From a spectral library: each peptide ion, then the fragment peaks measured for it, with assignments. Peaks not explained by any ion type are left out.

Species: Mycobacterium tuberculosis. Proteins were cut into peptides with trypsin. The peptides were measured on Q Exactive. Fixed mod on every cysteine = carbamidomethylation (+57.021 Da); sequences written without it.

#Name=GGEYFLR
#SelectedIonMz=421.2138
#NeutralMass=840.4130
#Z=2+
(102.055, 76) (imm(E)),(115.051, 46) (b2),(120.082, 48) (imm(F)),(136.075, 64) (imm(Y)),(175.118, 76) (y1),(288.201, 40) (y2),(435.268, 68) (y3),(598.340, 100) (y4)
$$$$
Confidence: near certain

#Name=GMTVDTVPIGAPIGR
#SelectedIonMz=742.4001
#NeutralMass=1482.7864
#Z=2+
(158.092, 6) (y1-NH3),(175.118, 36) (y1),(189.068, 5) (b2),(226.118, 10) (int GAP),(268.163, 7) (int PIG),(272.105, 11) (b3-H2O),(290.117, 11) (b3),(371.173, 10) (b4-H2O),(425.247, 6) (y4-NH3),(442.274, 12) (y4)
(570.327, 7) (y6),(780.476, 100) (y8),(980.583, 12) (y10),(1095.626, 14) (y11)
$$$$
Confidence: near certain

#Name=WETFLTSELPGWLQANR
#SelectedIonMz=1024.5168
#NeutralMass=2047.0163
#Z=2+
(120.082, 11) (imm(F)),(159.091, 26) (imm(W)),(175.118, 21) (y1),(215.139, 10) (int LT),(221.128, 6) (int TF-CO),(243.135, 7) (int EL),(249.125, 11) (int TF),(272.129, 7) (y2-NH3),(288.138, 8) (a2),(316.127, 21) (b2)
(330.167, 7) (int SEL),(360.198, 5) (y3),(378.164, 5) (int ETF),(399.163, 18) (b3-H2O),(417.174, 17) (b3),(488.252, 6) (y4),(601.337, 5) (y5),(924.467, 8) (y8-NH3),(941.481, 100) (y8),(1054.574, 21) (y9)
(1270.650, 31) (y11),(1484.778, 14) (y13)
$$$$
Confidence: near certain

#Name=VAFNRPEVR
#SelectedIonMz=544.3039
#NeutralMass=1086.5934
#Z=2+
(143.118, 29) (a2),(158.092, 25) (y1-NH3),(171.113, 24) (b2),(175.118, 100) (y1),(274.188, 59) (y2),(500.284, 28) (y4),(814.407, 28) (b7),(917.477, 20) (y7),(971.516, 16) (y8-NH3)
$$$$
Confidence: near certain